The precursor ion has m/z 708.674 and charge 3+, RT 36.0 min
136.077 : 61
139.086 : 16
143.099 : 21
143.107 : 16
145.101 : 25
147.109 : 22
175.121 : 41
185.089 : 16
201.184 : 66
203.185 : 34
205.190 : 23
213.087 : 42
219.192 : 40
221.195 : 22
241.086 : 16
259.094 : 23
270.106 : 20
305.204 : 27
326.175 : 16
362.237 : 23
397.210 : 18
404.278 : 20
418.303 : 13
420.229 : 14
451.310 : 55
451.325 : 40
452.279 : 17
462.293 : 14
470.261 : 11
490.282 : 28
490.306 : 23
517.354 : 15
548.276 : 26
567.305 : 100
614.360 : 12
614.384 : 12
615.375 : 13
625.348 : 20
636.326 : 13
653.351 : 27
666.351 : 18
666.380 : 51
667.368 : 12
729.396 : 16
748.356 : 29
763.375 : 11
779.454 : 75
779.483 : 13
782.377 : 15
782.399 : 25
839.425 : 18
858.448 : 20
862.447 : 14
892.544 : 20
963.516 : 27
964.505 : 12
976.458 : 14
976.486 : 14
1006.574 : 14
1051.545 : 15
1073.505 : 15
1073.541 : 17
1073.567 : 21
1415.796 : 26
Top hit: (+304.21)-GQYEGPDPDLAEMLER
Estimated confidence: very high, 99%
Other possibilities: nothing close
Modifications: an iTRAQ 8-plex tag on the N-terminus
Formula: C84[13C]7H142N23[15N]O32S
Intensity explained: 20%
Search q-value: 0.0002
Taxon: Arachis hypogaea
Neutral mass: 2123.000 Da
Labelled peaks: 136.08 [imm. Y], 175.12 [y1], 362.24 [b1], 462.29 [a2], 548.28 [y4], 636.33 [b3-NH3], 653.35 [b3], 748.36 [y6], 782.40 [b4], 839.43 [b5], 976.49 [y8], 1073.54 [y9]

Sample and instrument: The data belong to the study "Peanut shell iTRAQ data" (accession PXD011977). The sample derives from Arachis hypogaea. Recorded for this sample: run type: fraction series; material: shell; extract: high-pH reversed-phase peptide fraction; itraq channels: mixed treatment conditions. Proteolytic enzyme: trypsin. Source instrument: TripleTOF 5600.